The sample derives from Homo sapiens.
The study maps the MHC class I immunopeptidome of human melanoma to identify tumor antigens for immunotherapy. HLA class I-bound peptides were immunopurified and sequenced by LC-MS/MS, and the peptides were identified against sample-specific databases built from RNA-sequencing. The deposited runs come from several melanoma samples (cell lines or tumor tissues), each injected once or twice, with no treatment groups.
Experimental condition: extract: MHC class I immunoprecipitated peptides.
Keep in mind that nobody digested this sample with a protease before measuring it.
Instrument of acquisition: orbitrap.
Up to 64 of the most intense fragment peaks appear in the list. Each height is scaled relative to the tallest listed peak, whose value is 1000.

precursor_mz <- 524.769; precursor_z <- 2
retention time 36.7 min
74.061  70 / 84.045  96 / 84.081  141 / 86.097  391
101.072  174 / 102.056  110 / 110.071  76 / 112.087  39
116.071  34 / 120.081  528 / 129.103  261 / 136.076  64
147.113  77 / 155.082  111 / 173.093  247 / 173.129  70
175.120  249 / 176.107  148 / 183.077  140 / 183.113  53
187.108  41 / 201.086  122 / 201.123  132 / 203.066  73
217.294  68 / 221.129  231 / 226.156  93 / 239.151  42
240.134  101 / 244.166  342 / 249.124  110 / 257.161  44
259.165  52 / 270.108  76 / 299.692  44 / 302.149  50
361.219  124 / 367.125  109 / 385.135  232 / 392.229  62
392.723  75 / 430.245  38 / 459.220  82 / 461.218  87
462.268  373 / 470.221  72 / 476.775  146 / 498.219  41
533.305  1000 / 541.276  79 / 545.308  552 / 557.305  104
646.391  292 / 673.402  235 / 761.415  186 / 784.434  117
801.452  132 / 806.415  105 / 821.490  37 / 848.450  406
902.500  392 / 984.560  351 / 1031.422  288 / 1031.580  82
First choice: EASDIATSVR, probability 0.99
Mods: none
Intensity explained: 40%
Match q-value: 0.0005
Protein: RUN and FYVE domain-containing protein 1 (RUFY1, Q96T51)
Species: Homo sapiens
Precursor neutral mass: 1047.523 Da
Residues the ladder does not order: E1-A2, S8-V9
Peak labels:
175.120 y1
361.219 y3
462.268 y4
533.305 y5
646.391 y6
761.415 y7
848.450 y8
201.086 b2
257.161 y2-17
183.077 b2-18
270.108 b3-18
385.135 b4-18
498.219 b5-18
102.056 a1
173.093 a2
74.061 immonium T
84.045 immonium E-18
86.097 immonium L/I
112.087 immonium R-17